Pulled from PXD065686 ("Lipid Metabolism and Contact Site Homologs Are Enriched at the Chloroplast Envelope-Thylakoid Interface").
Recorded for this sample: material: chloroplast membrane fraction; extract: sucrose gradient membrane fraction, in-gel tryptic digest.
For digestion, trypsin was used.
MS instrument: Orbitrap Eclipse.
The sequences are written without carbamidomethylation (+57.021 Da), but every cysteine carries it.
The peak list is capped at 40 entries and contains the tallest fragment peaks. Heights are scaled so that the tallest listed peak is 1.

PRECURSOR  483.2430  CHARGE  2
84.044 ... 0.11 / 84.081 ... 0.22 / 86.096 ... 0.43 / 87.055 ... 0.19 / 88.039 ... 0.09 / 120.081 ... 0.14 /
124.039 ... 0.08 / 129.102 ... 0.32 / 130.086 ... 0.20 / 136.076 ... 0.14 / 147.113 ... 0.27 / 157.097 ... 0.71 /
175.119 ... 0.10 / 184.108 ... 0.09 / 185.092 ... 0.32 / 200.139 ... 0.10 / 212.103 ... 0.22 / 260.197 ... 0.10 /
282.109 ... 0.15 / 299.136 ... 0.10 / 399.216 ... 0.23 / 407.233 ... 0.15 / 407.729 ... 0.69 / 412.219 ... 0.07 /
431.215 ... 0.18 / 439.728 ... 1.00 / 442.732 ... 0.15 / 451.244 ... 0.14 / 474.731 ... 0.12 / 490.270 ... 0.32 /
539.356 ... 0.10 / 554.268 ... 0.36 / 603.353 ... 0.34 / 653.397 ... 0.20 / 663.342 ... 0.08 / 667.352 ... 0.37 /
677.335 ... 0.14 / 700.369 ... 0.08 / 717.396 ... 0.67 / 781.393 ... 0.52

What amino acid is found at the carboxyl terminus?
K = lysine.

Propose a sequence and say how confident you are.
SPNLM[+15.9949]M[+15.9949]LK
Estimated confidence: 99%

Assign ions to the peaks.
84.081,immonium K-NH3
86.096,immonium L/I
87.055,immonium N
129.102,y(1)-H2O
130.086,y(1)-NH3
147.113,y(1)
157.097,a(2)
184.108,internal PN-CO
185.092,b(2)
212.103,internal PN
260.197,y(2)
282.109,b(3)-NH3
299.136,b(3)
407.233,y(3)
407.729,y(7)-CH4SO++
412.219,b(4)
431.215,y(7)-NH3++
439.728,y(7)++
451.244,p-CH4SO++
474.731,p-NH3++
490.270,y(4)-CH4SO
554.268,y(4)
603.353,y(5)-CH4SO
667.352,y(5)
717.396,y(6)-CH4SO
781.393,y(6)

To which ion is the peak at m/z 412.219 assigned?
m/z 412.219 is labelled b(4), which refers to the first 4 residues (SPNL), charge 1+.

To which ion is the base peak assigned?
The peak at m/z 439.728 is y(7)++: the last 7 residues (PNLMMLK), charge 2+.